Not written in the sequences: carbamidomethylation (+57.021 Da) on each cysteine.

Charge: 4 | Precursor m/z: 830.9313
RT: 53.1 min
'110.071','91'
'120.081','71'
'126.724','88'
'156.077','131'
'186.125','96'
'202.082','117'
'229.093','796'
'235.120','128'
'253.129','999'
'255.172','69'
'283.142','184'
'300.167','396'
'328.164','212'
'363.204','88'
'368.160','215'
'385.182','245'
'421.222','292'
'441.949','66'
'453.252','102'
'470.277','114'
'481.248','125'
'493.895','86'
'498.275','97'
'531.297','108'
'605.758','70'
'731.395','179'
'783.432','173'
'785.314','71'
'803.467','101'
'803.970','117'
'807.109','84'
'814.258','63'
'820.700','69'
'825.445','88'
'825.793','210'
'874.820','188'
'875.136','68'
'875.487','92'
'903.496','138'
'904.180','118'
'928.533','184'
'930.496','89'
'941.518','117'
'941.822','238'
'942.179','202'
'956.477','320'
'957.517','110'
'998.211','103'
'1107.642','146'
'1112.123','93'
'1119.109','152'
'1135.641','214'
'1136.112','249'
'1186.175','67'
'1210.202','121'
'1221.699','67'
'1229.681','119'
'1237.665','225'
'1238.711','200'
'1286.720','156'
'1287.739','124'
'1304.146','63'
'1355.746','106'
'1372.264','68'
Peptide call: GGNVGINSFGFGGSNVHIILRPNTQPPPAPAPH via the M+1 peak - 70%; else GGNVGINSFGFGGSN(deam)VHIILRPNTQPPPAPAPH - 10%; else GGNVGIN(deam)SFGFGGSNVHIILRPNTQPPPAPAPH - 5%
Organism: Homo sapiens
Matched peaks, taking the likeliest candidate:
  110.071 imm H
  120.081 imm F
  156.077 y1
  202.082 internal-GGS
  229.093 b3
  235.120 y2-H2O
  253.129 y2
  300.167 a4
  328.164 b4
  363.204 internal-PPPA
  368.160 b5-NH3
  385.182 b5
  421.222 y4
  470.277 a6
  481.248 b6-NH3
  498.275 b6
  531.297 internal-PPPAPA
  783.432 y8
  803.467 y15^2
  803.970 y15^2+i
  825.445 y24^3
  903.496 y26^3
  928.533 y17^2
  998.211 y29^3
  1237.665 y24^2

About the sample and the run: Organism: Homo sapiens. Ion dissociation was performed by HCD.